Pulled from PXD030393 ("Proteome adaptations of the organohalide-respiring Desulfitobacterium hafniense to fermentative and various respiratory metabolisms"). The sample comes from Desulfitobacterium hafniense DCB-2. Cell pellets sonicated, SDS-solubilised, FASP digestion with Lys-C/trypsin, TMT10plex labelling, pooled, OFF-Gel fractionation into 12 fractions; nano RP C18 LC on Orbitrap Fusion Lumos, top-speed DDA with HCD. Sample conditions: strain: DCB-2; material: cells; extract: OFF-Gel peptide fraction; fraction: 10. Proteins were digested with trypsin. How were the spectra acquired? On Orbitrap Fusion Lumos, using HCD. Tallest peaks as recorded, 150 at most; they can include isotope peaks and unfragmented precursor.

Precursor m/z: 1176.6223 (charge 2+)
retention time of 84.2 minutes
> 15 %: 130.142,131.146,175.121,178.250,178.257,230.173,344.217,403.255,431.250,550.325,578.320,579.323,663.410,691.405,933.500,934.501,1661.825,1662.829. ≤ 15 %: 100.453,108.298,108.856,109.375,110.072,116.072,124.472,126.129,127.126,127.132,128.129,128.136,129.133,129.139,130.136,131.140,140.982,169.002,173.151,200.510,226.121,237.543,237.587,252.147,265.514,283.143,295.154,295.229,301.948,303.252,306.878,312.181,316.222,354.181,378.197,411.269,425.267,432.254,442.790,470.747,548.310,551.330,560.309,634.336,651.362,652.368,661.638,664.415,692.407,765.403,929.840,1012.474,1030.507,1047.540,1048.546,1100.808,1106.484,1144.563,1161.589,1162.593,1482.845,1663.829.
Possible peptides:
  [TMT6plex]-NSFIPQQFNNPANPEIHR	99%
Molecular formula: C102[13C]4H159N30[15N]O30
Monoisotopic mass: 2351.1974 Da
Precursor error: +13.9 ppm
Explained intensity: 75%
Backbone bonds with an ion: 12 of 17
Protein: cysteine synthase (Dhaf_1149, B8G0Z3)
Location: 141-158
Taxon: Desulfitobacterium hafniense
Neutral mass: 2351.230 Da
Peaks accounted for:
m/z 175.121: y1
m/z 312.181: y2
m/z 425.267: y3
m/z 651.362: y5
m/z 765.403: y6
m/z 933.500: y8
m/z 1047.540: y9
m/z 1161.589: y10
m/z 1661.825: y14
m/z 344.217: b1
m/z 431.250: b2
m/z 578.320: b3
m/z 691.405: b4
m/z 295.154: y2-17
m/z 634.336: y5-17
m/z 1144.563: y10-17
m/z 560.309: b3-18
m/z 316.222: a1
m/z 403.255: a2
m/z 550.325: a3
m/z 663.410: a4
m/z 226.121: PQ internal
m/z 283.143: NPA internal
m/z 354.181: PQQ internal
m/z 110.072: immonium H
m/z 230.173: whole tag
m/z 126.129: tag reporter
m/z 127.126: tag reporter
m/z 127.132: tag reporter
m/z 128.129: tag reporter
m/z 128.136: tag reporter
m/z 129.133: tag reporter
m/z 129.139: tag reporter
m/z 130.136: tag reporter
m/z 130.142: tag reporter
m/z 131.140: tag reporter
m/z 131.146: tag reporter
m/z 432.254: b2 iso1
m/z 551.330: a3 iso1
m/z 579.323: b3 iso1
m/z 652.368: y5 iso1
m/z 664.415: a4 iso1
m/z 692.407: b4 iso1
m/z 934.501: y8 iso1
m/z 1162.593: y10 iso1